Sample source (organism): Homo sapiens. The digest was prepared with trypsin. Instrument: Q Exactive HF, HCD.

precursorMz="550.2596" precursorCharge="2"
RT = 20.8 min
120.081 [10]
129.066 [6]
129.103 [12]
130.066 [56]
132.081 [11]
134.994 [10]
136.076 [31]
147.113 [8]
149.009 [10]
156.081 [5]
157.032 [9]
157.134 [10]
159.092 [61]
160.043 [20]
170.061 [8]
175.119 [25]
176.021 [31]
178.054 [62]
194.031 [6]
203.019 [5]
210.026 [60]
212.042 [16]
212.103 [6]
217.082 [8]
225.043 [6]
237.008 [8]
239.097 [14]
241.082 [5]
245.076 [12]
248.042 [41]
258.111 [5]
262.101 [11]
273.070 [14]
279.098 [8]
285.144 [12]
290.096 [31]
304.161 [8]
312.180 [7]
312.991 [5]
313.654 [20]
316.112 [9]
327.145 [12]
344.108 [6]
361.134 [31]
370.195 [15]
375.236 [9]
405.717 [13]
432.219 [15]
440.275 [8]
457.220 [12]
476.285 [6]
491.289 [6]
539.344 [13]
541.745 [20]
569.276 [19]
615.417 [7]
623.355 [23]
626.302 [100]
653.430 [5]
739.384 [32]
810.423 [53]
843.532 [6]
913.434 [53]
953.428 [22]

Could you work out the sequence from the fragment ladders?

Precursor record: m/z 550.2596 | charge 2+ | neutral mass 1098.505 Da.

y ions: C-terminus first, starting mass water plus a proton (19.018):
y1 175.119: +156.101 = R
y2 304.161: +129.042 = E
y3 432.219: +128.058 = Q
y4 569.276: +137.057 = H
y5 626.302: +57.026 = G
y6 739.384: +113.082 = L/I
y7 810.423: +71.039 = A
y8 913.434: +103.011 = C
Step from the final y ion to the whole peptide (MH+): 186.08 = W

Start at 1.007 (a proton) and follow the b series from the N-terminus:
b2 290.096: +289.089 = a gap, perhaps C(+57.02) + E
b3 361.134: +71.038 = A

We match the spectrum to WCAIGHQER, calculated mass 1098.503 Da. These steps cannot tell L from I.

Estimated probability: 99%
Peaks accounted for: {"159.092": "Imm-W", "175.119": "y(1)", "258.111": "QE internal", "262.101": "a(2)", "285.144": "y(4)^2", "290.096": "b(2)", "304.161": "y(2)", "313.654": "y(5)^2", "361.134": "b(3)", "370.195": "y(6)^2", "405.717": "y(7)^2", "432.219": "y(3)", "457.220": "y(8)^2", "541.745": "prec-NH3^2", "569.276": "y(4)", "626.302": "y(5)", "739.384": "y(6)", "810.423": "y(7)", "913.434": "y(8)"}